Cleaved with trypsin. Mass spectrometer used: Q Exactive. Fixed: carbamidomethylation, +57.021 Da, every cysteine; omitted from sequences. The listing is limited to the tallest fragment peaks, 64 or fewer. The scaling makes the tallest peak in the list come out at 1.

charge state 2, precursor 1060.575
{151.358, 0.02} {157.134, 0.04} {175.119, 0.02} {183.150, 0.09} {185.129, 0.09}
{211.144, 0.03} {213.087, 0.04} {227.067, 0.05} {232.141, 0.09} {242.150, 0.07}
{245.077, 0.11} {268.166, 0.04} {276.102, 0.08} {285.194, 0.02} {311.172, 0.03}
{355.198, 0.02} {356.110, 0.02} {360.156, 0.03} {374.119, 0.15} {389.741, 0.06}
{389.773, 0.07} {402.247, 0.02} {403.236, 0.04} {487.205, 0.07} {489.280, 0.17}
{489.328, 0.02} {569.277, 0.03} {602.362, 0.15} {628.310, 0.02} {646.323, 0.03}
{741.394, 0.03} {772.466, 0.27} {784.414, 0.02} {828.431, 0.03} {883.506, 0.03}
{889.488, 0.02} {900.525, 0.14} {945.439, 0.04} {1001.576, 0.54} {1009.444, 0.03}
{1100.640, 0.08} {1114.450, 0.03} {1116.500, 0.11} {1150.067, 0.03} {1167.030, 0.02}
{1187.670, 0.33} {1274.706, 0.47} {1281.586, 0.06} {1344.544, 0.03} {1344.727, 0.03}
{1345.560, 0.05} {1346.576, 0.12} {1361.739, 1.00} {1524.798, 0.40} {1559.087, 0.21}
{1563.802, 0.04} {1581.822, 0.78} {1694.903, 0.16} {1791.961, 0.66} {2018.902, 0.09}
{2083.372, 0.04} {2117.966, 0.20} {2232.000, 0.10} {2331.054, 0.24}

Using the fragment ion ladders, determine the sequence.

With m/z 1060.575 and charge 2+, the precursor has a neutral mass of 2119.135 Da.

y series | from C-terminus | start H2O + H+ (19.018):
y1 175.119: +156.101 = R
y2 232.141: +57.022 = G
y4 402.247: +170.106 = a gap consistent with A + V, or G + L/I
y5 489.280: +87.033 = S
y6 602.362: +113.082 = L/I
y8 772.466: +170.104 = a gap consistent with A + V, or G + L/I
y9 900.525: +128.059 = Q
y10 1001.576: +101.051 = T
y11 1100.640: +99.064 = V
y12 1187.670: +87.030 = S
y13 1274.706: +87.036 = S
y14 1361.739: +87.033 = S
y15 1524.798: +163.059 = Y
y16 1581.822: +57.024 = G
y17 1694.903: +113.081 = L/I
y18 1791.961: +97.058 = P
From the last y ion to the intact peptide (MH+): 328.18 = an open gap

b-ion series, N-terminus onward, starting at 1.007 (a proton):
b2 185.129: +184.122 = a gap consistent with A + L/I
b3 242.150: +57.021 = G

Across the two ladders, b 242.150 to the complement of y 1791.961: 87.04 = S

These singly charged ions give only part of the sequence: [184.122]GSPLGYSSSVTQ[170.104]LS[170.106]GR. I and L are not distinguished.

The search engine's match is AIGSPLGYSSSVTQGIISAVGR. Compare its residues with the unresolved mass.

184.122 Da is AI, whose residues add up to 184.121.
170.104 Da is GI, whose residues add up to 170.106.
170.106 Da is AV, whose residues add up to 170.106.
The peptide's calculated mass is 2119.127 Da.

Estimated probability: 99%
Explained peaks: 157.13 [a2], 175.12 [y1], 183.15 [internal PL-CO], 185.13 [b2], 211.14 [internal PL], 232.14 [y2], 242.15 [b3], 268.17 [internal PLG], 311.17 [b4-H2O], 355.20 [internal IGSP], 402.25 [y4], 489.28 [y5], 602.36 [y6], 741.39 [b8-H2O], 772.47 [y8], 828.43 [b9-H2O], 883.51 [y9-NH3], 900.53 [y9], 1001.58 [y10], 1100.64 [y11], 1187.67 [y12], 1274.71 [y13], 1361.74 [y14], 1524.80 [y15], 1563.80 [y16-H2O], 1581.82 [y16], 1694.90 [y17], 1791.96 [y18]